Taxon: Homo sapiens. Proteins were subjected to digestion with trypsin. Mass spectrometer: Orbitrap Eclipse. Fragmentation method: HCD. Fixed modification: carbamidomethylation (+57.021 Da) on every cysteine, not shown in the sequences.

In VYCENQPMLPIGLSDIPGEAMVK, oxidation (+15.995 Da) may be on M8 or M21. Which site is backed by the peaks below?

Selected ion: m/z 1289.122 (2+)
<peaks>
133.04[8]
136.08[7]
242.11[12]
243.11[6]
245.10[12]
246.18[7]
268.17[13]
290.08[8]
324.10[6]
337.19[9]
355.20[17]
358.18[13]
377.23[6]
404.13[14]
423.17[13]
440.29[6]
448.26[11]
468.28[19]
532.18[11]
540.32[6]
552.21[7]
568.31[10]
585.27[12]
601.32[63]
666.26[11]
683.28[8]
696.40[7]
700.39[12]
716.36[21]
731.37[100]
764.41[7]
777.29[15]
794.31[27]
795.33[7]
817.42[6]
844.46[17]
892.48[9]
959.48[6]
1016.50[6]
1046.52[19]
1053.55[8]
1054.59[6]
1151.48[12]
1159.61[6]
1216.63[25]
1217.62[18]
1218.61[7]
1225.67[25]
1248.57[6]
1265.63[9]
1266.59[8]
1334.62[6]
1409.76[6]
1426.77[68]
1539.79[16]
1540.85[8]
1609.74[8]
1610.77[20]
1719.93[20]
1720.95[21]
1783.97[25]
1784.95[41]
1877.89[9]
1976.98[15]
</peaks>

The modification must be on M8, not on M21, to fit y7 at 731.37, y12 at 1216.63 and y14 at 1426.77. The modified residue is M8: VYCENQPM[+15.9949]LPIGLSDIPGEAMVK.

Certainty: almost certain
Peak assignments:
m/z 133.04: imm C(cam)
m/z 136.08: imm Y
m/z 246.18: y2
m/z 268.17: int PIG
m/z 358.18: int PM[+15.9949]L
m/z 377.23: y3
m/z 404.13: int CEN
m/z 423.17: b3
m/z 448.26: y4
m/z 468.28: int PIGLS
m/z 532.18: int CENQ
m/z 552.21: b4
m/z 568.31: int PM[+15.9949]LPI
m/z 585.27: int PGEAMV
m/z 666.26: b5
m/z 731.37: y7
m/z 777.29: b6-NH3
m/z 794.31: b6
m/z 844.46: y8
m/z 892.48: y17++
m/z 959.48: y9
m/z 1046.52: y10
m/z 1151.48: b9
m/z 1159.61: y11
m/z 1216.63: y12
m/z 1409.76: y14-NH3
m/z 1426.77: y14